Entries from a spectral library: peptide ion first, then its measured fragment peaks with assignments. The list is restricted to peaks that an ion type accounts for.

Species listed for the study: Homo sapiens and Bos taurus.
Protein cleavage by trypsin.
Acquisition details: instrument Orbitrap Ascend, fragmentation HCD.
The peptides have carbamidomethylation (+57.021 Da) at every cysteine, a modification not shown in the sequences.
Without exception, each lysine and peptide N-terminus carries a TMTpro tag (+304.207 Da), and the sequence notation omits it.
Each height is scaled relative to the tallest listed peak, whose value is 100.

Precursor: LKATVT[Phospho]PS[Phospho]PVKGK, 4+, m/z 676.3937
305.212	9	cleaved tag
418.295	8	b1
425.800	4	b2 2+
451.317	5	y1
461.319	6	b3 2+
470.822	8	y3 2+
508.337	14	y2
511.842	12	b4 2+
561.375	11	b5 2+
568.881	57	y5 2+
602.893	94	b6-H3PO4 2+
651.904	100	prec-H3PO4 4+
652.150	80	prec-H3PO4 4+ isotope
700.905	20	y7 2+
734.918	15	b8-H3PO4 2+
1022.676	4	b4
1204.772	6	b6-H3PO4
Match confidence: very strong, 99%

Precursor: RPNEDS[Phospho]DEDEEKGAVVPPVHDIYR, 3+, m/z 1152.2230
175.118	13	y1
305.211	6	cleaved tag
451.262	19	y3
458.741	6	b5 2+
461.310	22	b1
546.263	10	internal-PPVHD
566.289	5	y4
703.346	5	y5
899.463	7	y7
916.472	30	b5
979.486	6	y8-NH3
985.491	6	b6-H3PO4
996.519	64	y8
998.534	12	y15-NH3 2+
1007.050	7	y15 2+
1017.990	6	b12-H3PO4 2+
1082.018	8	b14-H3PO4 2+
1095.582	11	y9
1100.522	15	b7-H3PO4
1119.565	100	prec-H3PO4 3+
1129.084	5	y17 2+
1129.589	8	y17 2+ isotope
1131.011	5	b14 2+
1131.557	20	b15-H3PO4 2+
1146.552	14	prec-NH3 3+
1180.542	7	b15 2+
1181.079	22	b16-H3PO4 2+
1194.656	8	y10
1198.500	6	b7
1230.082	8	b16 2+
1270.099	5	y19 2+
1322.717	8	y12
1344.587	15	b9-H3PO4
1442.569	5	b9
Match confidence: very strong, 99%

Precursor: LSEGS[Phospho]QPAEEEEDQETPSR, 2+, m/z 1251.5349
175.118	2	y1
305.212	3	cleaved tag
342.174	2	y3-NH3
359.200	5	y3
390.300	3	a1
418.295	9	b1
460.248	6	y4
505.328	3	b2
589.289	2	y5
634.368	5	b3
691.390	2	b4
699.335	1	y6-H2O
700.321	2	y6-NH3
717.346	14	y6
760.409	4	b5-H3PO4
832.371	3	y7
888.467	10	b6-H3PO4
961.414	3	y8
1056.554	1	b8-H3PO4
1090.461	3	y9
1185.599	2	b9-H3PO4
1202.547	100	prec-H3PO4 2+
1219.498	4	y10
1242.527	3	prec-H2O 2+
1314.637	1	b10-H3PO4
1348.540	2	y11
1419.578	1	y12
1498.612	1	y13-H2O
1516.626	14	y13
1572.722	1	b12-H3PO4
1626.672	1	y14-H2O
1627.661	3	y14-NH3
1644.675	2	y14
1687.748	4	b13-H3PO4
1713.709	2	y15-H3PO4
1770.727	4	y16-H3PO4
1785.717	2	b13
1899.771	2	y17-H3PO4
1944.834	1	b15-H3PO4
1986.803	6	y18-H3PO4
Match confidence: very strong, 99%

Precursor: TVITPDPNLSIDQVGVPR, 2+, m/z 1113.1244
175.117	7	y1
212.101	3	internal-PN
255.145	6	y2-NH3
272.170	12	y2
305.210	11	cleaved tag
406.258	30	b1
428.256	4	y4
477.330	5	a2
487.312	4	b2-H2O
505.325	30	b2
527.320	2	y5
590.412	4	a3
618.409	33	b3
638.350	3	y6-NH3
655.380	37	y6
701.433	3	b4-H2O
719.453	38	b4
931.532	48	b6
970.530	3	y9
1083.591	3	y10
1104.090	4	prec-H2O 2+
1104.596	16	prec-NH3 2+
1255.725	3	b9
1277.680	4	y12-NH3
1294.702	100	y12
1506.775	30	y14
1507.788	36	y14 isotope
1570.856	6	b12
1571.853	9	b12 isotope
1607.821	17	y15
1608.836	19	y15 isotope
1720.889	8	y16
1819.944	6	y17
1820.961	8	y17 isotope
Match confidence: very strong, 99%